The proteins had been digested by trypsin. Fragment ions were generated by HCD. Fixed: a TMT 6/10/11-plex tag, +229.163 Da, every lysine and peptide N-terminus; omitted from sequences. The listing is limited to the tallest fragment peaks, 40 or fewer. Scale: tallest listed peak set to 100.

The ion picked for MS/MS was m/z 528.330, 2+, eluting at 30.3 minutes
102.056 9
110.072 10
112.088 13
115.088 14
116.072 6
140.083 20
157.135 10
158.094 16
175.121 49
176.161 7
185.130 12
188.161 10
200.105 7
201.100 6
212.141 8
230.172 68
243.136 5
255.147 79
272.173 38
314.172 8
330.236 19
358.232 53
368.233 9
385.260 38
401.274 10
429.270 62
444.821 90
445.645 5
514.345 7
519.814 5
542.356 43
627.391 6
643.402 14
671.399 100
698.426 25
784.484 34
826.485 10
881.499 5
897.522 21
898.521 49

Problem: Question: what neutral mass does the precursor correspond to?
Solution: 1054.645 Da, found by subtracting 1.00728 from the m/z and multiplying the difference by 2.

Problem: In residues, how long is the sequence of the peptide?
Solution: It has 7 residues.

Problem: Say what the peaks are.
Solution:
102.056  imm E
112.088  imm R-NH3
157.135  int AL-CO
158.094  y1-NH3
175.121  y1
185.130  int AL
230.172  intact tag
243.136  int LE
255.147  y2-NH3
272.173  y2
314.172  int ALE
330.236  a1
358.232  b1
368.233  y3-NH3
385.260  y3
401.274  a2
429.270  b2
519.814  p-NH3++
542.356  b3
627.391  y5
643.402  a4
671.399  b4
698.426  y6
784.484  b5

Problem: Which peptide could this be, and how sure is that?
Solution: QALELPR (prob. 98%)

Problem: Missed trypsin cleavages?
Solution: None present.

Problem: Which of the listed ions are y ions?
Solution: y1, y2, y3, y5 and y6.